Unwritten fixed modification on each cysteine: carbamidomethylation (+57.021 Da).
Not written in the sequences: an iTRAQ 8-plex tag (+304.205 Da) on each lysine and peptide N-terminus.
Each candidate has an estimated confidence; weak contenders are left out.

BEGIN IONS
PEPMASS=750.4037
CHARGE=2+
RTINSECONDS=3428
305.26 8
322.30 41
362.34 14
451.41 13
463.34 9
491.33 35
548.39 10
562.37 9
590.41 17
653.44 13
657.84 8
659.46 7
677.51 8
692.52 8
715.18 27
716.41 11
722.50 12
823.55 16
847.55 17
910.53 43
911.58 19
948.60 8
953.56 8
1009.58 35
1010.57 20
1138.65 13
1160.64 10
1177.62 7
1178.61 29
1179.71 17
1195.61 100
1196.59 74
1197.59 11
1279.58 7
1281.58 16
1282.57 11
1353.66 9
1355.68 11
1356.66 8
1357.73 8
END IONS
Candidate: GEVSGLTTEFR
Confidence in the match: 99%
Elemental formula: C58[13C]7H106N17[15N]O22; Calculated monoisotopic mass: 1498.7934 Da; Precursor error: -0.4 ppm; Matched intensity: 54%; Precursor neutral mass: 1498.793 Da; Order taken from the database: G5-L6, F10-R11
Assignments: {"322.30": "y2", "451.41": "y3", "653.44": "y5", "823.55": "y7", "910.53": "y8", "1009.58": "y9", "1138.65": "y10", "362.34": "b1", "491.33": "b2", "590.41": "b3", "677.51": "b4", "847.55": "b6", "948.60": "b7", "1178.61": "b9", "305.26": "y2-NH3", "659.46": "b4-H2O", "1160.64": "b9-H2O", "463.34": "a2", "562.37": "a3", "911.58": "y8 iso1", "1010.57": "y9 iso1", "1179.71": "b9 iso1"}

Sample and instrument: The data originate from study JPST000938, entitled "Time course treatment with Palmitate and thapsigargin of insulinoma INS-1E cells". This sample is of Rattus rattus origin. Conditions of this sample: material: INS-1E insulinoma cells; strain: INS-1E. The peptides come from proteins digested with trypsin. Fragmentation was carried out by CID, with LTQ Orbitrap Velos as the instrument. The fragment scans are low resolution (about ±0.5 m/z).